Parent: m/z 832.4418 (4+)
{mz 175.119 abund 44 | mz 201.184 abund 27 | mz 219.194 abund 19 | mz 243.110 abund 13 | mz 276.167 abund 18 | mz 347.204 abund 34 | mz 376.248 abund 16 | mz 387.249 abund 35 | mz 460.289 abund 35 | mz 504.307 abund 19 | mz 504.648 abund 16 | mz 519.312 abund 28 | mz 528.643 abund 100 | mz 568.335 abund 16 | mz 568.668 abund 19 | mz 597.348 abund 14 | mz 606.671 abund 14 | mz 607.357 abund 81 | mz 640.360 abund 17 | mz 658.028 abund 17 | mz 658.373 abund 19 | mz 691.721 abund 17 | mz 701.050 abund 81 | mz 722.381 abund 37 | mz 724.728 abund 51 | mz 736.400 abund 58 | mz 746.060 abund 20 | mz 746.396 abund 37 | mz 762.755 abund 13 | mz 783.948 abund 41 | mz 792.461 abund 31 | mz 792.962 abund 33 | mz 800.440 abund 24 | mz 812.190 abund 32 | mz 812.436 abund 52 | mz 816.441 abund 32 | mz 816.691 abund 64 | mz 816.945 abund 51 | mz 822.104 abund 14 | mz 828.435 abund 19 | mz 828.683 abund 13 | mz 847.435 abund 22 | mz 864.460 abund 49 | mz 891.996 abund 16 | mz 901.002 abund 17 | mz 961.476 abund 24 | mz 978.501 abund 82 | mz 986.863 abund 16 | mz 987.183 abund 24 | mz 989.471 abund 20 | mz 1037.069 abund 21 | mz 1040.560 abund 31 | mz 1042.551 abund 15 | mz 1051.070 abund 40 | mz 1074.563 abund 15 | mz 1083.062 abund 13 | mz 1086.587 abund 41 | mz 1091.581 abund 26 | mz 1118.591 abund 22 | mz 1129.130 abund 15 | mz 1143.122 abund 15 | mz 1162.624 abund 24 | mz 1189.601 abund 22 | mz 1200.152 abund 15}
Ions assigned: 175.119 y1, 276.167 y2, 347.204 y3, 460.289 y4, 607.357 y5, 736.400 y6, 864.460 y7, 978.501 y8, 1091.581 y9, 1162.624 y10, 376.248 b1, 504.307 b3, 387.249 b5^2, 792.461 b12^2, 528.643 b12^3, 606.671 b14^3, 1083.062 b17^2, 722.381 b17^3, 1118.591 b18^2, 746.060 b18^3, 847.435 y7-17, 961.476 y8-17, 1074.563 y9-17, 783.948 b12-17^2, 901.002 b14-17^2, 816.441 precursor-64^4, 243.110 int NQ, 746.396 b18^3+i, 792.962 b12^2+i, 816.691 precursor-64^4+i, 816.945 precursor-64^4+2i
Possible peptides:
1. [iTRAQ8plex]-AGALRLPSERLDFSM[Oxidation]AEALNQEFLATR - 99%
Formula: C138[13C]7H236N41[15N]O45S
Calculated monoisotopic mass: 3325.7396 Da
Precursor error: -0.4 ppm
Neutral mass: 3325.738 Da

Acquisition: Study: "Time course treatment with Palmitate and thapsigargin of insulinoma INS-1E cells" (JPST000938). The sample is from Rattus rattus. Proteins were proteolysed with trypsin. Instrument and fragmentation method: LTQ Orbitrap Velos, HCD.